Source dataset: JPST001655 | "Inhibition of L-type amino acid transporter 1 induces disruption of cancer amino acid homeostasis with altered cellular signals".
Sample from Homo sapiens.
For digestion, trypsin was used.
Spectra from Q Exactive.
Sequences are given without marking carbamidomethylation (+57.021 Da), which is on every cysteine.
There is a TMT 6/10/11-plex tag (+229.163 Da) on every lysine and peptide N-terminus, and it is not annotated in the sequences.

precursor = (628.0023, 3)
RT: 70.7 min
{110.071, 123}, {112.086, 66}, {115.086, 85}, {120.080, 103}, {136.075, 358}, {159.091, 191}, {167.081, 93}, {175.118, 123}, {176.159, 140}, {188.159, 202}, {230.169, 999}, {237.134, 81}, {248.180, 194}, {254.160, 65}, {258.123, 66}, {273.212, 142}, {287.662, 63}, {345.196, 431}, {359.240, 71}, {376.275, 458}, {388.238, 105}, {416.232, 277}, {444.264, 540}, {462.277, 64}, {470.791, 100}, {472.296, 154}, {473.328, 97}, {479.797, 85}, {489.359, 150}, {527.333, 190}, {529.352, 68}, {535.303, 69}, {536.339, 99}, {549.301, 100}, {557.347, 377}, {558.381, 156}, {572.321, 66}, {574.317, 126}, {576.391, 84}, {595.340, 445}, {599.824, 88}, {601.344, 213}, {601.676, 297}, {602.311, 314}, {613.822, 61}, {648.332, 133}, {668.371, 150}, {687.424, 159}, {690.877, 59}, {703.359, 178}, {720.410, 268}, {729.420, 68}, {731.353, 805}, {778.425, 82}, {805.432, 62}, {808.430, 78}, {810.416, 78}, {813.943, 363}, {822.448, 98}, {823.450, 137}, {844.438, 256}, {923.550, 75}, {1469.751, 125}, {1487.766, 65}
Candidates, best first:
* DAWEIPRES(ph)IK (probable)
* DAWEIPRES(ph)LK (outside chance)
Mods: phosphorylation on S9; Bonds covered: 9 of 10; Measured neutral mass: 1880.985 Da; Residues the ladder does not order: P6-R7
What each peak is (first sequence):
{110.071, 123} none, {112.086, 66} imm(R-NH3), {115.086, 85} none, {120.080, 103} none, {136.075, 358} none, {159.091, 191} imm(W), {167.081, 93} none, {175.118, 123} none, {176.159, 140} none, {188.159, 202} none, {230.169, 999} intact tag, {237.134, 81} none, {248.180, 194} none, {254.160, 65} PR internal, {258.123, 66} AW internal, {273.212, 142} none, {287.662, 63} none, {345.196, 431} b1, {359.240, 71} none, {376.275, 458} y1, {388.238, 105} a2, {416.232, 277} b2, {444.264, 540} none, {462.277, 64} none, {470.791, 100} y6-H3PO4²⁺, {472.296, 154} none, {473.328, 97} none, {479.797, 85} none, {489.359, 150} y2, {527.333, 190} y7-H3PO4²⁺, {529.352, 68} none, {535.303, 69} none, {536.339, 99} none, {549.301, 100} b7²⁺, {557.347, 377} none, {558.381, 156} y3-H3PO4, {572.321, 66} none, {574.317, 126} a3, {576.391, 84} none, {595.340, 445} precursor-H3PO4³⁺, {599.824, 88} none, {601.344, 213} none, {601.676, 297} none, {602.311, 314} b3, {613.822, 61} b8²⁺, {648.332, 133} b9-H3PO4²⁺, {668.371, 150} none, {687.424, 159} y4-H3PO4, {690.877, 59} none, {703.359, 178} a4, {720.410, 268} y10-H3PO4²⁺, {729.420, 68} none, {731.353, 805} b4, {778.425, 82} none, {805.432, 62} none, {808.430, 78} none, {810.416, 78} none, {813.943, 363} none, {822.448, 98} none, {823.450, 137} none, {844.438, 256} b5, {923.550, 75} none, {1469.751, 125} none, {1487.766, 65} none